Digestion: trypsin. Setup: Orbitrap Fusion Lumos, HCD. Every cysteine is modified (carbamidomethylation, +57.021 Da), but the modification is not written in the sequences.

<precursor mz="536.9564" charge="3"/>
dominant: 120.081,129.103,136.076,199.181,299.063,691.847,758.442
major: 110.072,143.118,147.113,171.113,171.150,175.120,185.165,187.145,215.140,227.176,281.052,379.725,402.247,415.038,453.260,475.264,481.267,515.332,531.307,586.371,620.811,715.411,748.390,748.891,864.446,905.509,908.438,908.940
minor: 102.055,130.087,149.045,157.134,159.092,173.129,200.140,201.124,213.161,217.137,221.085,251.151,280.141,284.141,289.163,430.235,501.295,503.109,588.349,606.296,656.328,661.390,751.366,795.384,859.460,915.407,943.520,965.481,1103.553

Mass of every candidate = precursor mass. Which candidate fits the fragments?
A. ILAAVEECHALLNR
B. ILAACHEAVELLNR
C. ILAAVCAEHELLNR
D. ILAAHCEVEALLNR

Answer: D

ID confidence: secure, 99%
Annotation: y1 175.120, y2 289.163, y3 402.247, y4 515.332, y5 586.371, y6 715.411, y8 943.520, y9 1103.553, y10²⁺ 620.811, y11²⁺ 656.328, y12²⁺ 691.847, y13²⁺ 748.390, b2 227.176, b7 795.384, a2 199.181, int(AAH) 280.141, immonium E 102.055, immonium H 110.072, y13²⁺ M+1 748.891